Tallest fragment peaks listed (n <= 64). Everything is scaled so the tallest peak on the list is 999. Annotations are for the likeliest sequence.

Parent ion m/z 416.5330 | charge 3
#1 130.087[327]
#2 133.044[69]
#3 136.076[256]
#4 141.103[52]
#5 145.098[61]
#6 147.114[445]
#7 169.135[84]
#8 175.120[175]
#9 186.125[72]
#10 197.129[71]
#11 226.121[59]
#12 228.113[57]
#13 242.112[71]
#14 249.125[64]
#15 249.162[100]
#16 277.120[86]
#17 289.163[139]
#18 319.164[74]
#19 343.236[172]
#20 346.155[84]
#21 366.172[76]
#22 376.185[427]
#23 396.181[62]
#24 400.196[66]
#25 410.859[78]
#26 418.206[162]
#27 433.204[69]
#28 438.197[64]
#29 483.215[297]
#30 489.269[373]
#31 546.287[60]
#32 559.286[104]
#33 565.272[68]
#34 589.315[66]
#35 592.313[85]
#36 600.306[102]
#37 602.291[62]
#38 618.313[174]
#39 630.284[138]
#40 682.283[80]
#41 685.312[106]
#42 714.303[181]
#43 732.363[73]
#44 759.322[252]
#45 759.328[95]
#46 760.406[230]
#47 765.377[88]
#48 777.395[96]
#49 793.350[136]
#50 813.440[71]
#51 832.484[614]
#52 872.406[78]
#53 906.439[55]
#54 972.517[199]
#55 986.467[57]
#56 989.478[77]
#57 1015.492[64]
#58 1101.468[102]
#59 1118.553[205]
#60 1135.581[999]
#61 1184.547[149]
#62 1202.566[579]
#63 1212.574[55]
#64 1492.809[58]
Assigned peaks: {"147.114": "y1 +K", "319.164": "y3 +GD", "376.185": "y4 +G", "489.269": "y5 +L", "618.313": "y6 +E", "765.377": "y7 +F", "346.155": "b2 +(+57.02)-C(+57.02)K", "483.215": "b3 +H", "242.112": "b3^2", "630.284": "b4 +F", "759.322": "b5 +E", "872.406": "b6 +L", "986.467": "b8 +GG", "1101.468": "b9 +D", "130.087": "y1-NH3", "600.306": "y6-H2O", "602.291": "a4", "410.859": "prec-NH3^3", "133.044": "imm. C(cam)"}
Ranked matches:
1. (+57.02)-C(+57.02)KHFELGGDK (prob. 0.50)
2. C(+57.02)K(+57.02)HFELGGDK (prob. 0.35)
Observed mass: 1246.577 Da

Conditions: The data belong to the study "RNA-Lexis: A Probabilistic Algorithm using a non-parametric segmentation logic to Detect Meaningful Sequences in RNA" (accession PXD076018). The sample derives from Homo sapiens. The study presents a statistical segmentation method to find variable-length functional sequence motifs in long non-coding RNAs. Mass spectrometry was used to identify proteins bound in RNA pull-down assays with GC-rich motifs of the lncRNA SNHG14. Six pull-down samples were run. Digested with trypsin. MS used: Orbitrap Exploris 480. Where isotope peaks gave a fragment's charge, it was converted to its singly charged m/z.